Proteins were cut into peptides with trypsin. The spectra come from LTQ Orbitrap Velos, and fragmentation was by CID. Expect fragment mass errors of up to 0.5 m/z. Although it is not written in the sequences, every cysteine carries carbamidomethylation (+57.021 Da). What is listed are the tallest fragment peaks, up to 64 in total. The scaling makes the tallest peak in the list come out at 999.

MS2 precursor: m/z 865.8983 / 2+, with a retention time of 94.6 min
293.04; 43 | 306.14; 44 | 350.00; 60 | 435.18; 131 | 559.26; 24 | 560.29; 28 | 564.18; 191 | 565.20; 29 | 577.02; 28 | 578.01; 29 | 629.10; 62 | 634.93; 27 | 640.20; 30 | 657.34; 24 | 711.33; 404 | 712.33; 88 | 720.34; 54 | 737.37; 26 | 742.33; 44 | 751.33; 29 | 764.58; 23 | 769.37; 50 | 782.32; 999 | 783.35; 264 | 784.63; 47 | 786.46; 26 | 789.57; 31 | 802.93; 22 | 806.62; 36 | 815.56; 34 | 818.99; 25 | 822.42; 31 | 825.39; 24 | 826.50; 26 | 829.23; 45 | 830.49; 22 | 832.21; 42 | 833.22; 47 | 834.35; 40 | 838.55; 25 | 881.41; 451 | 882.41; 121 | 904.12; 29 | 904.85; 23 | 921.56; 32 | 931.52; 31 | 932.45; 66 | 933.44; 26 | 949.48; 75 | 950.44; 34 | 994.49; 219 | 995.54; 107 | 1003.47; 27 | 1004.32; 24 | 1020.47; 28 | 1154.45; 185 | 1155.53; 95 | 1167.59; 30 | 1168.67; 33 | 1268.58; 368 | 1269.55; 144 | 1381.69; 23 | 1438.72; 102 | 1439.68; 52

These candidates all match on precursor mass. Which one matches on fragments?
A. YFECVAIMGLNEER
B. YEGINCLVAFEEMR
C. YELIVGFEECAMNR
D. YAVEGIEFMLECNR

Answer: B
Matched b and y ions stand at 2 for A, 22 for B, 5 for C and 5 for D.

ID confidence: 99%
Assignments: 782.32 (y6), 881.41 (y7), 711.33 (y5), 1268.58 (y10), 783.35 (y6 isotope), 994.49 (y8), 564.18 (y4), 1154.45 (y9), 1269.55 (y10 isotope), 435.18 (y3), 882.41 (y7 isotope), 995.54 (y8 isotope), 1438.72 (y12), 1155.53 (y9 isotope), 712.33 (y5 isotope), 949.48 (b8), 932.45 (b8-NH3), 350.00 (b3), 720.34 (b6-NH3), 1439.68 (y12 isotope), 306.14 (y2), 293.04 (b2), 950.44 (b8 isotope), 931.52 (b8-H2O), 1167.59 (b10), 565.20 (y4 isotope), 560.29 (b5-NH3), 1020.47 (b9), 634.93 (y10^2+), 1003.47 (b9-NH3), 933.44 (b8-NH3 isotope), 737.37 (b6), 559.26 (b5-H2O), 1381.69 (y11)